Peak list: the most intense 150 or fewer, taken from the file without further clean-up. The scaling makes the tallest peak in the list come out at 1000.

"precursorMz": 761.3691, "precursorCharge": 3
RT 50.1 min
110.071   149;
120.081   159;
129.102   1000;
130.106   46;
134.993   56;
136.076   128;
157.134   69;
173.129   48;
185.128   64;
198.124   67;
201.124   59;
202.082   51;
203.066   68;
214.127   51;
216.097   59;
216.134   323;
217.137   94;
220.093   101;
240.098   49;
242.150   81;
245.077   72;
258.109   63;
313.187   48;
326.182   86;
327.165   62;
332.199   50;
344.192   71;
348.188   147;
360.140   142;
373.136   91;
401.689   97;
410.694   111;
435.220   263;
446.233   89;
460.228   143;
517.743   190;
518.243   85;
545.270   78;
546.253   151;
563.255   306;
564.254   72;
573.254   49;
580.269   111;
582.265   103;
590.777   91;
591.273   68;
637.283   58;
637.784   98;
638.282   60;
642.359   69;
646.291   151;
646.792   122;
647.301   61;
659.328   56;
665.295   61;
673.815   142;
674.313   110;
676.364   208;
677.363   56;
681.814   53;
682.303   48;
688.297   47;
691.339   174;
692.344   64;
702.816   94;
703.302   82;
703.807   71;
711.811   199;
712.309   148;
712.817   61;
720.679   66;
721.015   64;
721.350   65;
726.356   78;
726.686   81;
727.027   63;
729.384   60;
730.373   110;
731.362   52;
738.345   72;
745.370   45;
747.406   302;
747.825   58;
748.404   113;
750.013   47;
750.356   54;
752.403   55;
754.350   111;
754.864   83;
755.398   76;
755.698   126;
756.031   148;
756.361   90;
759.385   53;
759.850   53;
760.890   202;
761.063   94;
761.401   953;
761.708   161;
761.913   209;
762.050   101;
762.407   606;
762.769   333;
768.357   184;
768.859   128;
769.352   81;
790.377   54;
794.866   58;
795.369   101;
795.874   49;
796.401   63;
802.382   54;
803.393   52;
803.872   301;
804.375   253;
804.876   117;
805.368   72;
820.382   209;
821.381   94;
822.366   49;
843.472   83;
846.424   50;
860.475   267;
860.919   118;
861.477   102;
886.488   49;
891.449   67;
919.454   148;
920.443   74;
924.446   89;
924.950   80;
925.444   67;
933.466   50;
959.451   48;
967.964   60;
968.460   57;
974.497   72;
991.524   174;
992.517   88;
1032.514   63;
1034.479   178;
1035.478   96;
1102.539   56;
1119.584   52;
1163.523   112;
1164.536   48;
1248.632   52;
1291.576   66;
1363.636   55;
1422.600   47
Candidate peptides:
  GRMSMKEVDEQMLAIQSKNS (confident)
Molecular formula: C92H160N28O33S3
Share of listed intensity explained: 55%
Protein: Tubulin beta-3 chain (TUBB3, Q13509)
Location: 319-338
Organism: Homo sapiens
Peaks accounted for:
157.134 → int(LA-CO)
185.128 → int(LA)
198.124 → int(SK-H2O)
202.082 → y(2)-H2O
203.066 → y(2)-NH3
214.127 → b(2)
216.097 → int(QS)
216.134 → int(SK)
217.137 → int(SK)+i
220.093 → y(2)
240.098 → int(EQ-H2O)
242.150 → int(IQ)
245.077 → int(DE)
258.109 → int(EQ)
313.187 → int(AIQ)
326.182 → int(QSK-H2O)
327.165 → b(3)-H2O
344.192 → int(QSK)
348.188 → y(3)
373.136 → int(DEQ)
401.689 → b(7)-H2O^2
410.694 → b(7)^2
435.220 → y(4)
460.228 → b(8)^2
517.743 → b(9)^2
518.243 → b(9)^2+i
545.270 → y(5)-H2O
546.253 → y(5)-NH3
573.254 → b(10)-H2O^2
582.265 → b(10)^2
637.283 → b(11)-H2O^2
637.784 → b(11)-NH3^2
638.282 → b(11)-NH3^2+i
646.291 → b(11)^2
646.792 → b(11)^2+i
659.328 → y(6)-NH3
673.815 → y(12)-NH3^2
674.313 → y(12)-NH3^2+i
676.364 → y(6)
677.363 → y(6)+i
691.339 → b(6)
692.344 → b(6)+i
702.816 → b(12)-H2O^2
703.302 → b(12)-NH3^2
703.807 → b(12)-NH3^2+i
711.811 → b(12)^2
712.309 → b(12)^2+i
712.817 → b(12)^2+2i
729.384 → y(7)-H2O
730.373 → y(7)-NH3
747.406 → y(7)
748.404 → y(7)+i
755.698 → p-NH3^3
756.031 → p-NH3^3+i
756.361 → p-NH3^3+2i
768.357 → b(13)^2
768.859 → b(13)^2+i
794.866 → b(14)-H2O^2
795.369 → b(14)-NH3^2
795.874 → b(14)-NH3^2+i
802.382 → b(7)-H2O
803.393 → b(7)-H2O+i
803.872 → b(14)^2
804.375 → b(14)^2+i
804.876 → b(14)^2+2i
820.382 → b(7)
821.381 → b(7)+i
860.475 → y(8)
861.477 → y(8)+i
891.449 → a(8)
919.454 → b(8)
924.446 → b(16)^2
924.950 → b(16)^2+i
925.444 → b(16)^2+2i
959.451 → b(17)-NH3^2
967.964 → b(17)^2
968.460 → b(17)^2+i
974.497 → y(9)-NH3
991.524 → y(9)
1034.479 → b(9)
1035.478 → b(9)+i
1119.584 → y(10)
1163.523 → b(10)
1164.536 → b(10)+i
1248.632 → y(11)
1291.576 → b(11)
1363.636 → y(12)
1422.600 → b(12)

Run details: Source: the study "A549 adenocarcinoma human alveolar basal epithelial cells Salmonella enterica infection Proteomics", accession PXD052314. The study covers Escherichia coli and Homo sapiens. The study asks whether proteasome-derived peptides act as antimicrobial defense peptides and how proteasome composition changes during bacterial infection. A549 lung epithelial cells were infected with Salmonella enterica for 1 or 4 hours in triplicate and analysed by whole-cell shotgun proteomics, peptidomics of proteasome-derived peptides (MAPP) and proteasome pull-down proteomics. Conditions of this sample: strain: A549; material: cells. No protease was added before measurement. Spectra from Orbitrap Exploris 480, fragmentation method HCD.